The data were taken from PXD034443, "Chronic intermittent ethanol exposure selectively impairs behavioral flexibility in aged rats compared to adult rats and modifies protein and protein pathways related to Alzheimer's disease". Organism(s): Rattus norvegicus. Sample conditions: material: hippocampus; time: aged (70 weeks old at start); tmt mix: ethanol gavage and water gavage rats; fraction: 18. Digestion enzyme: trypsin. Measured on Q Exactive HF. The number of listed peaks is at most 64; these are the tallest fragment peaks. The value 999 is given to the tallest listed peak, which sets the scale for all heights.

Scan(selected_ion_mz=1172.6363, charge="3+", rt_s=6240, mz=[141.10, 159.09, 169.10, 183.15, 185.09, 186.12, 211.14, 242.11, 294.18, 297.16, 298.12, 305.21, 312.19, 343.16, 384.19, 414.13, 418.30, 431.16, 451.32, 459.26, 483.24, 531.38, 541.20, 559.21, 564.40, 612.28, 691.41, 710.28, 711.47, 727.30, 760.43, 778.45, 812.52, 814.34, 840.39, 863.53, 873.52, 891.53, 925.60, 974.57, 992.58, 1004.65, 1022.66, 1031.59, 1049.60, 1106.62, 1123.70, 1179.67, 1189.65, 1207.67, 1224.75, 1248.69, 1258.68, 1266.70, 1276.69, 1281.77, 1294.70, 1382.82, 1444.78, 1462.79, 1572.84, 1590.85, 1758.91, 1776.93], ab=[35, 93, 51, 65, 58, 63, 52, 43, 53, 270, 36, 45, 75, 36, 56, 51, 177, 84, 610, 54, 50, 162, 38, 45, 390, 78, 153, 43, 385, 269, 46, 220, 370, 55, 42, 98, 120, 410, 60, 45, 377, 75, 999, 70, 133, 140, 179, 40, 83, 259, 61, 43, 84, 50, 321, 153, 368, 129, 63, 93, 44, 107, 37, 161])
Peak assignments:
m/z 451.32: y1 +K[TMTpro]
m/z 564.40: y2 +I
m/z 711.47: y3 +F
m/z 812.52: y4 +T
m/z 925.60: y5 +L
m/z 1022.66: y6 +P
m/z 1123.70: y7 +T
m/z 1224.75: y8 +T
m/z 1281.77: y9 +G
m/z 1382.82: y10 +T
m/z 418.30: b1 +[TMTpro]-L
m/z 531.38: b2 +L
m/z 691.41: b3 +C[Carbamidomethyl]
m/z 778.45: b4 +S
m/z 891.53: b5 +I
m/z 992.58: b6 +T
m/z 1049.60: b7 +G
m/z 1106.62: b8 +G
m/z 1207.67: b9 +T
m/z 1294.70: b10 +S
m/z 1462.79: b12 +PA
m/z 1590.85: b13 +Q
m/z 1776.93: b14 +W
m/z 1004.65: y6-H2O
m/z 760.43: b4-H2O
m/z 873.52: b5-H2O
m/z 974.57: b6-H2O
m/z 1031.59: b7-H2O
m/z 1189.65: b9-H2O
m/z 1276.69: b10-H2O
m/z 1444.78: b12-H2O
m/z 1572.84: b13-H2O
m/z 1758.91: b14-H2O
m/z 863.53: a5
m/z 1179.67: a9
m/z 1266.70: a10
m/z 141.10: int. PA-CO
m/z 169.10: int. PA
m/z 183.15: int. PL-CO
m/z 185.09: int. SP
m/z 211.14: int. PL
m/z 294.18: int. TPL-H2O
m/z 297.16: int. PAQ
m/z 312.19: int. TPL
m/z 343.16: int. GTSP
m/z 384.19: int. SPAQ
m/z 431.16: int. WED
m/z 459.26: int. PLTF
m/z 483.24: int. PAQW
m/z 559.21: int. QWED
m/z 612.28: int. PAQWE
m/z 727.30: int. PAQWED
m/z 159.09: Imm-W
m/z 305.21: whole tag
ID: [TMTpro]-LLC[Carbamidomethyl]SITGGTSPAQWEDITGTTPLTFIK[TMTpro]
Chance of being right: 99%
Runners-up: none found
PTMs: a TMTpro tag on the N-terminus, carbamidomethylation on C3 and a TMTpro tag on K27
Formula: C146[13C]14H257N33[15N]4O48S
Precursor mass error: -0.2 ppm
Protein match: Ankyrin-3 (Ank3, O70511)
Position in protein: 1252-1278
Protein's organism: Rattus norvegicus
Order not fixed by the main ion series: P11-A12, E15-I17